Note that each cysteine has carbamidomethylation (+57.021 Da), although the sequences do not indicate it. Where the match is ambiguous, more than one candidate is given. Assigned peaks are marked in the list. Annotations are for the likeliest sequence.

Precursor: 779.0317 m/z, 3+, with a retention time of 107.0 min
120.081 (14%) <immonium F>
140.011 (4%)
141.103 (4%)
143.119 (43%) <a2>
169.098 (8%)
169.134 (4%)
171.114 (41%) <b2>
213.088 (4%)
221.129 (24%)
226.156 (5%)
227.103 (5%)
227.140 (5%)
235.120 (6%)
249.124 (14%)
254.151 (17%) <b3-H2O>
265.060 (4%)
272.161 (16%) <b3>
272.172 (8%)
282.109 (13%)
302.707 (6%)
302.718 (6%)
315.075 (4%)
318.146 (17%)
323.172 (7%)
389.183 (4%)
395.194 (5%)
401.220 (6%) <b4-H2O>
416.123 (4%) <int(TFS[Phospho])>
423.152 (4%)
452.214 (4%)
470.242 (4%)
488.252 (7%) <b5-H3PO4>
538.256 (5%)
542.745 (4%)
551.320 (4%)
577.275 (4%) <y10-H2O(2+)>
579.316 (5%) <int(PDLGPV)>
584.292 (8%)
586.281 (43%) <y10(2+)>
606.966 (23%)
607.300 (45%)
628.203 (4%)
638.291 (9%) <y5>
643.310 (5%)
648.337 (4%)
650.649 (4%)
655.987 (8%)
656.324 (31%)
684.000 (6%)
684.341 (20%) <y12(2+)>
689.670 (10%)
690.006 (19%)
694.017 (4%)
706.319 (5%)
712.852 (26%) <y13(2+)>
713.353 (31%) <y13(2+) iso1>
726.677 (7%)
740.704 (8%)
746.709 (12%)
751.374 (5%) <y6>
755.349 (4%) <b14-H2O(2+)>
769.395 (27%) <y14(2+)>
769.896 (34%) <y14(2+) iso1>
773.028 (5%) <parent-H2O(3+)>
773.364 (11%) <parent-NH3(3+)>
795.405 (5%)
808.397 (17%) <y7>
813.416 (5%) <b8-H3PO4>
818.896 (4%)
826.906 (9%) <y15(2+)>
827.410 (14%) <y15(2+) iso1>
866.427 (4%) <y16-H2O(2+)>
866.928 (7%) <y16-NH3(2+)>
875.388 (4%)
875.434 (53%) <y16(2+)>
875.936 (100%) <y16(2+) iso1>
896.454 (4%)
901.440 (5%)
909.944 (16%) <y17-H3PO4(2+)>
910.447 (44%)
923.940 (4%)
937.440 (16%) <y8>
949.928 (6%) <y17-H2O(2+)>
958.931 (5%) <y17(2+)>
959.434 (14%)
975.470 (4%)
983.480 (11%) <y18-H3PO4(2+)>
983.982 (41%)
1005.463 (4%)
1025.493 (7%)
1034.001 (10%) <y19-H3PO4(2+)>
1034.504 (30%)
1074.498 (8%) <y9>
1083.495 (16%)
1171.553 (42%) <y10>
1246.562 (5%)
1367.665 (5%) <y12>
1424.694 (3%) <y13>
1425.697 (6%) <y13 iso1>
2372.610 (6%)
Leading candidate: AVTFS[Phospho]PDLGPVPHEGLGEYNR (prob. 99%)
Modifications: phosphorylation on S5 | Chemical formula: C101H152N27O35P | Theoretical neutral mass: 2334.0682 Da | Explained intensity: 55% | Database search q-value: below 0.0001 | Protein match: Calmodulin-regulated spectrin-associated protein 3 (CAMSAP3, Q9P1Y5) | Location: 681-701 | Taxon: Homo sapiens

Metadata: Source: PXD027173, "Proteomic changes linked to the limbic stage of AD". The analysed material came from Homo sapiens. Sample details: material: brain tissue, perirhinal cortex; clinical group: Alzheimer's disease (Braak stage III-IV); extract: Fe(III)-IMAC phosphopeptide enrichment. The proteins were cleaved with trypsin. Acquisition: HCD on Q Exactive HF.